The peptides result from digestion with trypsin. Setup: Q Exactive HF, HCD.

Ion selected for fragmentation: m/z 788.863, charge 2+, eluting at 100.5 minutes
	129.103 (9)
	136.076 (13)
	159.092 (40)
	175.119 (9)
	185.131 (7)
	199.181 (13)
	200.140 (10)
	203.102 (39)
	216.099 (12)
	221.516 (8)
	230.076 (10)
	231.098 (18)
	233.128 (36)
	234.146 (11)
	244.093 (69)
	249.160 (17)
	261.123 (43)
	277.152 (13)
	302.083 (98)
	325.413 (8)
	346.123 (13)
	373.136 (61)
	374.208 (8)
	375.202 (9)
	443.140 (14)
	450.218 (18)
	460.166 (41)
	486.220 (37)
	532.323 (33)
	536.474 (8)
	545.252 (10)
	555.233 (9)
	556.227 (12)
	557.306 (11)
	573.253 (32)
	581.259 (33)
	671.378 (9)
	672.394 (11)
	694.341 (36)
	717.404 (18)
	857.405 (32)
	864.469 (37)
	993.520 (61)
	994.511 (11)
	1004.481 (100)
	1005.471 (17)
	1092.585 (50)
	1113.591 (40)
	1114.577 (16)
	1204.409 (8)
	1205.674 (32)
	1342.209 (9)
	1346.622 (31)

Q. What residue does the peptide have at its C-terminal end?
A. That is lysine (K).

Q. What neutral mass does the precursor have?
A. Multiplying (m/z − 1.00728) by 2 gives a neutral mass of 1575.711 Da.

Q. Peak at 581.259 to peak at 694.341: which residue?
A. The two peaks differ by 113.082; this matches leucine or isoleucine (L/I), residue mass 113.084.

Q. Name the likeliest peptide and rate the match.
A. TEDNIFYIMTDSK (99%)

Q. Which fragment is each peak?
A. y2 (234.146), y4 (450.218), y5 (581.259), y6 (694.341), y7 (857.405), y8 (1004.481), y11 (1346.622), b2 (231.098), b3 (346.123), b4 (460.166), b5 (573.253), y1-18 (129.103), b4-17 (443.140), b5-18 (555.233), b5-17 (556.227), a2 (203.102), a5 (545.252), internal NIF (375.202), immonium Y (136.076)
Probably mixed in: NEELVEFGQPLFR/2 at m/z 789.40, with y1 (175.119), b2 (244.093), b3 (373.136), b4 (486.220), y4 (532.323), y6 (717.404), y7 (864.469), y9 (1092.585)